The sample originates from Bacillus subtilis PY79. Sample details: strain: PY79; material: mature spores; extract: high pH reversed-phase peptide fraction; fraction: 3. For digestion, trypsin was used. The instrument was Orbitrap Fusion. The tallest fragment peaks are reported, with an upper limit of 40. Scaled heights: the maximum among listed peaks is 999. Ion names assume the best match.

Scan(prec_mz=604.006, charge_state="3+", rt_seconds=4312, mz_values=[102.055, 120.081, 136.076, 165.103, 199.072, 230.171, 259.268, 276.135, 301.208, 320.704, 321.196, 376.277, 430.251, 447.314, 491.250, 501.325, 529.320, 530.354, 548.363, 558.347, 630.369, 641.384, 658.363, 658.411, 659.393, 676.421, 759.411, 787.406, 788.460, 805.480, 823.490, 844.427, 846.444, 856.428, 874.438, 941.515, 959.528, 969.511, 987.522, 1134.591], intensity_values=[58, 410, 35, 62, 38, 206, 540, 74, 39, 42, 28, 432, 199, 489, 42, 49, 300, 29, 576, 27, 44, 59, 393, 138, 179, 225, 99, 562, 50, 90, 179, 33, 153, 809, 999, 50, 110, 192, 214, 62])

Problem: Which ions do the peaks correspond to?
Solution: y1 = 376.28, y2 = 447.31, y3 = 548.36, y4 = 676.42, y5 = 823.49, b1 = 301.21, b2 = 430.25, b3 = 529.32, b4 = 658.36, b5 = 787.41, b6 = 874.44, b7 = 987.52, b8 = 1134.59, y3-H2O = 530.35, y4-H2O = 658.41, y4-NH3 = 659.39, y5-H2O = 805.48, b6-H2O = 856.43, b7-H2O = 969.51, a3 = 501.33, a4 = 630.37, a5 = 759.41, a6 = 846.44, a7 = 959.53, internal FQ = 276.14, immonium E = 102.06, immonium F = 120.08, whole tag = 230.17

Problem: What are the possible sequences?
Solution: [+229.1629]-AEVEESIFQTAK[+229.1629]
Chance of being right: 99%

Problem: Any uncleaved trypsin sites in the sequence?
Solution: None.

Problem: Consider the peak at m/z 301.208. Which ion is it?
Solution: The ion observed at m/z 301.208 is b1. It represents the first residue (A), charge 1+.

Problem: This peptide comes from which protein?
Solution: Asparagine--tRNA ligase (asnS, P39772), residues 50 to 61.